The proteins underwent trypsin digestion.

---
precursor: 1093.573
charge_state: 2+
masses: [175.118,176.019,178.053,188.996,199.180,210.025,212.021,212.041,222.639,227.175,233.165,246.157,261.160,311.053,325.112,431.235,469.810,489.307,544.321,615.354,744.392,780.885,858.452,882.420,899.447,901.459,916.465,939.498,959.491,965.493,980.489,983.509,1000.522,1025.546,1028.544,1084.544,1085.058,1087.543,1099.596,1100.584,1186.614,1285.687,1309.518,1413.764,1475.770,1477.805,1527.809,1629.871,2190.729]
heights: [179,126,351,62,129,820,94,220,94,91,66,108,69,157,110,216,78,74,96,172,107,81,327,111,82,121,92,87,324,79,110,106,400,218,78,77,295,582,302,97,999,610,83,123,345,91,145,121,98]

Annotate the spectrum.
175.118 = y1 +R, 246.157 = y2 +A, 431.235 = y4 +GQ, 544.321 = y5 +L, 615.354 = y6 +A, 744.392 = y7 +E, 858.452 = y8 +N, 959.491 = y9 +T, 1087.543 = y10 +Q, 1186.614 = y11 +V, 1285.687 = y12 +V, 1413.764 = y13 +K, 1527.809 = y14 +N, 980.489 = y18^2, 227.175 = b2 +II, 901.459 = b8, 1000.522 = b9 +V, 1099.596 = b10 +V, 983.509 = b9-NH3, 199.180 = a2, 1085.058 = parent-NH3^2

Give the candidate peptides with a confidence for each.
1. IIEDSTNKVVQTNEALGQAR	firm

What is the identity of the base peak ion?
m/z 1186.614 is labelled y11, which refers to the last 11 residues (VQTNEALGQAR), charge 1+.

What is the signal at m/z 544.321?
The peak at m/z 544.321 is assigned to y5, which represents the last 5 residues (LGQAR), charge 1+.